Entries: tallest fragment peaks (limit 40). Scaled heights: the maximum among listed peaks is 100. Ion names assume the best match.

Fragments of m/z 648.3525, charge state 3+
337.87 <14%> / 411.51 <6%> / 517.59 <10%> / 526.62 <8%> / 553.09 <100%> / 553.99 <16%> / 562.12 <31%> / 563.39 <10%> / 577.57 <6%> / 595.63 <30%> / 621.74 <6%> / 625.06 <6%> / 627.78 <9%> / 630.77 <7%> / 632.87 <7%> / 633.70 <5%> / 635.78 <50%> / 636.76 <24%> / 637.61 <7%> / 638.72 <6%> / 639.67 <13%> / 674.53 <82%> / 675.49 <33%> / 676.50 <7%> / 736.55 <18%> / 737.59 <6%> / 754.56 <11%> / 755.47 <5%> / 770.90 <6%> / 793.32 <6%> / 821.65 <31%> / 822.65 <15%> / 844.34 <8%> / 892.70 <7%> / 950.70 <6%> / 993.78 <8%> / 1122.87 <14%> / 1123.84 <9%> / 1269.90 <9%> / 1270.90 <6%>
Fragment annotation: [(577.57, "y5"), (674.53, "y6"), (337.87, "y6++"), (821.65, "y7"), (411.51, "y7++"), (892.70, "y8"), (993.78, "y9"), (595.63, "y11++"), (754.56, "b8"), (950.70, "b10"), (526.62, "b11++"), (1122.87, "b12"), (562.12, "b12++"), (1269.90, "b13"), (635.78, "b13++"), (793.32, "b16++"), (736.55, "b8-H2O"), (517.59, "b11-H2O++"), (553.09, "b12-H2O++"), (675.49, "y6 M+1"), (755.47, "b8 M+1"), (822.65, "y7 M+1"), (1123.84, "b12 M+1"), (1270.90, "b13 M+1")]
Putative peptide: NPLSGATIPVTAFPFASPR (90%)
Mass error: +2.3 ppm
Backbone bonds with an ion: 7 of 18
Neutral mass: 1942.036 Da

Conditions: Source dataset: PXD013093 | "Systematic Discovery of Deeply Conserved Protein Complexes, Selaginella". Derived from Selaginella moellendorffii. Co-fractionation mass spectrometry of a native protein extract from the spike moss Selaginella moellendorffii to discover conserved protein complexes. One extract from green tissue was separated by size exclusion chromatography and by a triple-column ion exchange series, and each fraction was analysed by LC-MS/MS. Sample conditions: run type: fraction series; material: green tissue; extract: native protein extract, size exclusion chromatography; fraction: SEC fraction 26. For digestion, trypsin was used. Instrument: Orbitrap Fusion Lumos. Fragment tolerance: 0.5 m/z.